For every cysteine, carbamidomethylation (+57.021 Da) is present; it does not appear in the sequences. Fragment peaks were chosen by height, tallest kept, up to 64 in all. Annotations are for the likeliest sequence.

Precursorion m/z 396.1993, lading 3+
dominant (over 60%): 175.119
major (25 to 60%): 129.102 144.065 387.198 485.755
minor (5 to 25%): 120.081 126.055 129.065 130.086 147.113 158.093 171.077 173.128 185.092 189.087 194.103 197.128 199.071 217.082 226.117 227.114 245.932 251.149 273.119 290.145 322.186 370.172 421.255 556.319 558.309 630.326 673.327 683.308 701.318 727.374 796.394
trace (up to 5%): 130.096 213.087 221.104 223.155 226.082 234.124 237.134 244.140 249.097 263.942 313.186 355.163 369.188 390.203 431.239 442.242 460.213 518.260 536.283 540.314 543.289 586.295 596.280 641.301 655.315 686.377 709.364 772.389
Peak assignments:
- 175.119: y1 +R
- 290.145: y2 +D
- 387.198: y3 +P
- 194.103: y3(2+)
- 543.289: y5 +GV
- 630.326: y6 +S
- 727.374: y7 +P
- 442.242: y8(2+) +R
- 485.755: y9(2+) +S
- 536.283: y10(2+) +T
- 217.082: b2 +DT
- 460.213: b4 +SR
- 701.318: b7 +PSG
- 158.093: y1-NH3
- 273.119: y2-NH3
- 369.188: y3-H2O
- 370.172: y3-NH3
- 709.364: y7-H2O
- 199.071: b2-H2O
- 683.308: b7-H2O
- 189.087: a2
- 673.327: a7
- 185.092: int(PS)
- 197.128: int(VP)
- 213.087: int(PD)
- 244.140: int(SR)
Peptide call: DTSRPSGVPDR (very strong, 99%)
Chemical formula: C47H79N17O19
Calculated monoisotopic mass: 1185.5738 Da
Mass error: +1.9 ppm
Intensity explained: 54%
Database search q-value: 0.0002

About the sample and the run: The digestion used trypsin. Acquisition instrument: Q Exactive.